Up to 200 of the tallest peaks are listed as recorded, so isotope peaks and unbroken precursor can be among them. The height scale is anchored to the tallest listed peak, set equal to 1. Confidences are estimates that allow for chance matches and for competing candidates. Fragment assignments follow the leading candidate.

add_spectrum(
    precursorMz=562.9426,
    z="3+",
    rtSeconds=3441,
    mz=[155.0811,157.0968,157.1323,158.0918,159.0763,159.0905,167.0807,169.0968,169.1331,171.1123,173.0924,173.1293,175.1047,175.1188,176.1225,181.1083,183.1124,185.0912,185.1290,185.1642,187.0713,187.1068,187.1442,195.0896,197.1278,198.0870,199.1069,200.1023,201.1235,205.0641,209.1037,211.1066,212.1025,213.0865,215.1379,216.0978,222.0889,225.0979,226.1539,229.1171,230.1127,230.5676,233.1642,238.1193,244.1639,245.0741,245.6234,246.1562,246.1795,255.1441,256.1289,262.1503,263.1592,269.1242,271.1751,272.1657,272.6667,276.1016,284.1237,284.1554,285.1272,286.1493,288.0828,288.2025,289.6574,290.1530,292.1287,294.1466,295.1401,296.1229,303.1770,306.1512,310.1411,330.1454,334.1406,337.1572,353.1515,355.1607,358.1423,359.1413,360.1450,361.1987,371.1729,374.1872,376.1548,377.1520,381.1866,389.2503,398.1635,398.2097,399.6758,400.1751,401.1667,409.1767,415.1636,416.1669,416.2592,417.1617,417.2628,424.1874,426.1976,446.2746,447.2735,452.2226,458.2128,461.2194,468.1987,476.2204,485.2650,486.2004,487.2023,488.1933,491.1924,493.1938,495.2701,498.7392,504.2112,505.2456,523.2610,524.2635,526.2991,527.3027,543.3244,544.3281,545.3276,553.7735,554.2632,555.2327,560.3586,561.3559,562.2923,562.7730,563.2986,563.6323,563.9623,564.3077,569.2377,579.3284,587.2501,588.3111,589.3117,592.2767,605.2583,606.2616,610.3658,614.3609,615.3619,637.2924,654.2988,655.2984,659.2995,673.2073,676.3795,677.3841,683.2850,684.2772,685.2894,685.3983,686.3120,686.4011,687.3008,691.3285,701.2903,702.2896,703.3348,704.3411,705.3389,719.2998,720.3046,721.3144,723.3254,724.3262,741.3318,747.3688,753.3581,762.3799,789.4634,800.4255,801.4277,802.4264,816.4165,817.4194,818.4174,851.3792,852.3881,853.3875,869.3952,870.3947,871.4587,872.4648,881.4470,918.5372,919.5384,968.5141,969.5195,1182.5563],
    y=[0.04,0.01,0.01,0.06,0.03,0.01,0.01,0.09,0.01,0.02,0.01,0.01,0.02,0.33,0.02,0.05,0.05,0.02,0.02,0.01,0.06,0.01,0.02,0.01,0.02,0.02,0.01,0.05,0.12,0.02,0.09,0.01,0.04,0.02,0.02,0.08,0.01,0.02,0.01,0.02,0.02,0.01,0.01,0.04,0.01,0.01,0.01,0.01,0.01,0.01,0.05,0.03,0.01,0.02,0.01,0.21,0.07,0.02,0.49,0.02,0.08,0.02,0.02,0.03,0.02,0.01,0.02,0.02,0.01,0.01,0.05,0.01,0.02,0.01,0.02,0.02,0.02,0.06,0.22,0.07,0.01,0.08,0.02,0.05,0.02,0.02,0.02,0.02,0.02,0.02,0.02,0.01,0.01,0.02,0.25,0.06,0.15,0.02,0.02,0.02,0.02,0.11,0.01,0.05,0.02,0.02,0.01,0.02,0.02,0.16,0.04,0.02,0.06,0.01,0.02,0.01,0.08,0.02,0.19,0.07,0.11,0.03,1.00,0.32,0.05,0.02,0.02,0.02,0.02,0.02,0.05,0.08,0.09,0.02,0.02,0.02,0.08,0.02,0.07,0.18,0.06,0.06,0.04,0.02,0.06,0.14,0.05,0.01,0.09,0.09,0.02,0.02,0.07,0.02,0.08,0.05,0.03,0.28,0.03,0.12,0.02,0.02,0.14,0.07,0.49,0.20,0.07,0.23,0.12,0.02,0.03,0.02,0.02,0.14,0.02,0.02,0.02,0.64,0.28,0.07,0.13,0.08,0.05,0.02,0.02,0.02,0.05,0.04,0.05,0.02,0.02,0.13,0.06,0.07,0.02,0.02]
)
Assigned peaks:
m/z 175.1188: y1
m/z 288.2025: y2
m/z 389.2503: y3
m/z 446.2746: y4
m/z 543.3244: y5
m/z 272.1657: y5 2+
m/z 614.3609: y6
m/z 685.3983: y7
m/z 800.4255: y8
m/z 871.4587: y9
m/z 968.5141: y10
m/z 229.1171: b2
m/z 376.1548: b3
m/z 504.2112: b5
m/z 605.2583: b6
m/z 719.2998: b7
m/z 158.0918: y1-NH3
m/z 271.1751: y2-NH3
m/z 526.2991: y5-NH3
m/z 263.1592: y5-H2O 2+
m/z 211.1066: b2-H2O
m/z 358.1423: b3-H2O
m/z 415.1636: b4-H2O
m/z 486.2004: b5-H2O
m/z 587.2501: b6-H2O
m/z 701.2903: b7-H2O
m/z 201.1235: a2
m/z 476.2204: a5
m/z 155.0811: PG internal
m/z 159.0763: GT internal
m/z 169.0968: PA internal
m/z 173.0924: AT internal
m/z 187.0713: AD internal
m/z 187.1442: TI-CO internal
m/z 197.1278: TI-H2O internal
m/z 198.0870: TN-H2O internal
m/z 205.0641: M[+15.9949]G internal
m/z 212.1025: NP internal
m/z 215.1379: TI internal
m/z 216.0978: TN internal
m/z 230.1127: GAT internal
m/z 238.1193: PGT-H2O internal
m/z 256.1289: PGT internal
m/z 276.1016: M[+15.9949]GA internal
m/z 284.1237: PAD internal
m/z 355.1607: PADA internal
m/z 398.1635: NPAD internal
m/z 426.1976: PADAA internal
m/z 176.1225: y1 iso1
m/z 272.6667: y5 2+ iso1
m/z 285.1272: PAD internal iso1
m/z 416.1669: b4-H2O iso1
m/z 447.2735: y4 iso1
m/z 487.2023: b5-H2O iso1
m/z 527.3027: y5-NH3 iso1
m/z 544.3281: y5 iso1
m/z 545.3276: y5 iso2
m/z 606.2616: b6 iso1
m/z 615.3619: y6 iso1
m/z 686.4011: y7 iso1
m/z 702.2896: b7-H2O iso1
m/z 720.3046: b7 iso1
m/z 721.3144: b7 iso2
m/z 801.4277: y8 iso1
m/z 802.4264: y8 iso2
m/z 872.4648: y9 iso1
m/z 969.5195: y10 iso1
Possible sequences:
* EVM[+15.9949]GATNPADAAPGTIR, 0.99
Mods: oxidation on M3
Calculated monoisotopic mass: 1685.8043 Da
Matched intensity: 59%
Bonds covered: 14 of 16
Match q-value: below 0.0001
Taxon: Ruegeria pomeroyi
Precursor neutral mass: 1685.806 Da
Order taken from the database: E1-V2, G4-A5

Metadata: The study's record names Alteromonas macleodii and Ruegeria pomeroyi DSS-3. Sample details: strain: DSS-3; material: cells; medium: acetate. Protease used: trypsin. Acquired on Orbitrap Fusion.